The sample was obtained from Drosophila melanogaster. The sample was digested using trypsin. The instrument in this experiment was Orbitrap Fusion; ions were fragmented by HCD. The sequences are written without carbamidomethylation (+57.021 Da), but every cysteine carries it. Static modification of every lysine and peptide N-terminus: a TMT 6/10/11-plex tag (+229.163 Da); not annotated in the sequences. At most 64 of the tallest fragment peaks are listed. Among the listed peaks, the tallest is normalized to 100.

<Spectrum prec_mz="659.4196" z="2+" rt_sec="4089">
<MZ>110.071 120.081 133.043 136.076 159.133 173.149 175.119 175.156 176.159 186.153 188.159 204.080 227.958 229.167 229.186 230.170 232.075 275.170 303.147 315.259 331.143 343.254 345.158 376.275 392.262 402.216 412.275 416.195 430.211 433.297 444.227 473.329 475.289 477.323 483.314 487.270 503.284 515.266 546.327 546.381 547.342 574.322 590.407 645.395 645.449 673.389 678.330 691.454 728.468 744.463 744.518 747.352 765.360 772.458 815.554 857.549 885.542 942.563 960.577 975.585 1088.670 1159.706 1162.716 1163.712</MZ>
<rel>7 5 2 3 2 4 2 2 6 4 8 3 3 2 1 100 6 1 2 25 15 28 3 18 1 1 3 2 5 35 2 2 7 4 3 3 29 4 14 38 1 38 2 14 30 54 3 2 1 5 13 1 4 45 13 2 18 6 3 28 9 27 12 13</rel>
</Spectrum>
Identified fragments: 133.043: imm C(cam); 204.080: internal CA-CO; 230.170: tag ion; 232.075: internal CA; 315.259: a1; 331.143: internal CAV; 343.254: b1; 376.275: y1; 430.211: internal CAVV; 433.297: y2; 475.289: a2; 503.284: b2; 546.327: a3; 546.381: y3; 574.322: b3; 645.395: a4; 645.449: y4; 673.389: b4; 744.463: a5; 744.518: y5; 772.458: b5; 815.554: y6; 857.549: a6; 885.542: b6; 942.563: b7; 975.585: y7
Leading candidate: ICAVVLGK (very strong, 99%)
Chemical formula: C54[13C]8H110N12[15N]2O14S; Matched intensity: 79%; Protein match: Myosin-VIIa (ck, Q9V3Z6); Protein positions: 701-708; Residues whose order the peaks leave open: none